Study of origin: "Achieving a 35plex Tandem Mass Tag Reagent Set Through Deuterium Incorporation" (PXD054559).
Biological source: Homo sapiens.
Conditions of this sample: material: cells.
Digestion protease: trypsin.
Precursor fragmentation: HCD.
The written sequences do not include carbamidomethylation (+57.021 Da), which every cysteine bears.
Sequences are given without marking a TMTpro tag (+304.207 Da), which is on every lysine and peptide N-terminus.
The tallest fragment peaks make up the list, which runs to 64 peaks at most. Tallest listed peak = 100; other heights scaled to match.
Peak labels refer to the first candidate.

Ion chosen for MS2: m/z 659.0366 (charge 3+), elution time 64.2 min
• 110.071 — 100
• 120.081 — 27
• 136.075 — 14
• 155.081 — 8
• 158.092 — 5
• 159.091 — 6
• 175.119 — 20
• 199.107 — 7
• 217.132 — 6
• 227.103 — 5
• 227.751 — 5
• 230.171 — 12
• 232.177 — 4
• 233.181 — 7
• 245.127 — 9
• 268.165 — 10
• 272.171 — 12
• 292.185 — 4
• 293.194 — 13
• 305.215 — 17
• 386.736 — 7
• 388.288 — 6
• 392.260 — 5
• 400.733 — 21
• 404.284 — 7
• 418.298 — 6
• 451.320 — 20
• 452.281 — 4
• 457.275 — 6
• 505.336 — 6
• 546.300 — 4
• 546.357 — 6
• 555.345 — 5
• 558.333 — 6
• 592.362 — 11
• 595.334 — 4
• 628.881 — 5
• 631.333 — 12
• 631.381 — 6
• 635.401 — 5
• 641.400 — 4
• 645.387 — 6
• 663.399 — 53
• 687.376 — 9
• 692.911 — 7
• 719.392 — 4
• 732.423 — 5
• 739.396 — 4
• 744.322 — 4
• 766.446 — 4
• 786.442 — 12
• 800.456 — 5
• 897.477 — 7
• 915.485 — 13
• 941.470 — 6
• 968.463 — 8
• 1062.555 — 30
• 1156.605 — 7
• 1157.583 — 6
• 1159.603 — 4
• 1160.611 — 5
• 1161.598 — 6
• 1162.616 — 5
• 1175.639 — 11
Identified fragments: 175.119 (y1 +R); 558.333 (y5); 687.376 (y6 +E); 786.442 (y7 +V); 915.485 (y8 +E); 1062.555 (y9 +F); 1175.639 (y10 +L); 404.284 (b1 +V); 505.336 (b2 +T); 592.362 (b3 +S); 663.399 (b4 +A); 800.456 (b5 +H); 400.733 (b5(2+)); 457.275 (b6(2+) +L); 595.334 (b8(2+) +FE); 158.092 (y1-17); 897.477 (y8-18); 645.387 (b4-18); 635.401 (a4); 110.071 (H immonium); 120.081 (F immonium); 305.215 (tag ion)
Peptide call: VTSAHLFEVELQAAR
Confidence in the match: near certain
Alternative assignments: none close
PTMs: only the fixed ones
Formula: C82[13C]7H144N22[15N]2O26
Precursor error: +1.0 ppm
Cleavages seen: 11 of 14
From protein: Serine/threonine-protein kinase 11-interacting protein (STK11IP, Q8N1F8)
Order not shown by the fragments: L11-A14